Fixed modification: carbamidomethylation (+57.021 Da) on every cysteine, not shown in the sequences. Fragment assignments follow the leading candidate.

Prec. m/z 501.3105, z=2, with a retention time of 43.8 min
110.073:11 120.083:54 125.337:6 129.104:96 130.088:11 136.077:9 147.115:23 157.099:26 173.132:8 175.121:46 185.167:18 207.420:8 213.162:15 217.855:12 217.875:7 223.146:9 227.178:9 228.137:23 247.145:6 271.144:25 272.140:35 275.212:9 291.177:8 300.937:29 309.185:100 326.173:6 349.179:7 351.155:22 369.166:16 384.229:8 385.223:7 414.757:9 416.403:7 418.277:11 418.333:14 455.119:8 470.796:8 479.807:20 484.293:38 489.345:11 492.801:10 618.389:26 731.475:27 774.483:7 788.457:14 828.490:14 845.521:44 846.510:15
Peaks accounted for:
- y1 +K, 147.115
- y2 +K, 275.212
- y4 +TL, 489.345
- y5 +E, 618.389
- y6 +L, 731.475
- y7 +N, 845.521
- b1 +[Carbamyl]-L, 157.099
- b2 +N, 271.144
- b3 +L, 384.229
- y1-NH3, 130.088
- y7-NH3, 828.490
- a1, 129.104
- parent-NH3++, 492.801
Top hit: [Carbamyl]-LNLETLKK
Certainty: 0.90
Modifications: carbamylation on the N-terminus
Bonds covered: 6 of 7

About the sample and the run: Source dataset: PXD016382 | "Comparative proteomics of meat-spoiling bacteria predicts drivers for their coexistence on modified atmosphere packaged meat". Recorded for this sample: material: bacterial cells; medium: meat simulation medium; time: exponential growth phase. Protease used: trypsin. Fragment spectra were generated by HCD and measured on Q Exactive HF-X.